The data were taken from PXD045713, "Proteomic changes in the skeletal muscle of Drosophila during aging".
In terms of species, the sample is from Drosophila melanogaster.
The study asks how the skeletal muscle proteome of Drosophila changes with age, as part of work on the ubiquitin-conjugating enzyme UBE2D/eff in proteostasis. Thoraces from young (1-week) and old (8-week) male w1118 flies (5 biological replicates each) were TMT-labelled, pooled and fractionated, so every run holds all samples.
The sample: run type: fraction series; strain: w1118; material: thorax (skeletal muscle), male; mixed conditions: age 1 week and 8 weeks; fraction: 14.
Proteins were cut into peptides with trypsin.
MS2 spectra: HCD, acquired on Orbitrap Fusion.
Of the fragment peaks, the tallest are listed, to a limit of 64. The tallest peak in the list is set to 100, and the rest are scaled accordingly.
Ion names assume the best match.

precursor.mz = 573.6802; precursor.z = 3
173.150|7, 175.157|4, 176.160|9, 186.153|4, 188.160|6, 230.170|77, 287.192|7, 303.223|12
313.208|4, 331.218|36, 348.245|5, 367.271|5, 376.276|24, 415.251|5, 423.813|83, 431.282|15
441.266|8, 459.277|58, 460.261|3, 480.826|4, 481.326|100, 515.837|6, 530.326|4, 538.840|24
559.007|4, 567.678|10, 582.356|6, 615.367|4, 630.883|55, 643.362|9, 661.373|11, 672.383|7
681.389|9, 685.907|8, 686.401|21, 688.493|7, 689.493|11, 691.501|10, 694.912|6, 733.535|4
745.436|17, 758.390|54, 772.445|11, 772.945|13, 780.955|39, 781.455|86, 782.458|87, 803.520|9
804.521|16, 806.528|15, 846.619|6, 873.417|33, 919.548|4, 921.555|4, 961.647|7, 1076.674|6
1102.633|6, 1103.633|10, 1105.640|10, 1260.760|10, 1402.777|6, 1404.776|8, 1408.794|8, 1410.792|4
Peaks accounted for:
376.276 y1+ +K(+229.16)
733.535 y2+ +K(+229.16)
367.271 y2++
846.619 y3+ +L
423.813 y3++
961.647 y4+ +D
481.326 y4++
1076.674 y5+ +D
538.840 y5++
582.356 y6++ +S
1260.760 y7+ +P
630.883 y7++
694.912 y8++ +Q
331.218 b1+ +(+229.16)-T
459.277 b2+ +Q
643.362 b4+ +PS
758.390 b5+ +D
873.417 b6+ +D
672.383 b8++ +LK(+229.16)
530.326 y5-NH3++
685.907 y8-H2O++
686.401 y8-NH3++
441.266 b2-H2O+
303.223 a1+
431.282 a2+
615.367 a4+
567.678 p-H2O+++
230.170 cleaved tag
Peptide candidates:
#1 (+229.16)-TQPSDDLK(+229.16)K(+229.16) | 99%
Elemental formula: C67[13C]12H134N15[15N]3O23
Explained intensity: 60%
Bonds covered: 8 of 8
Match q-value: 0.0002
Stretches of unproven order: none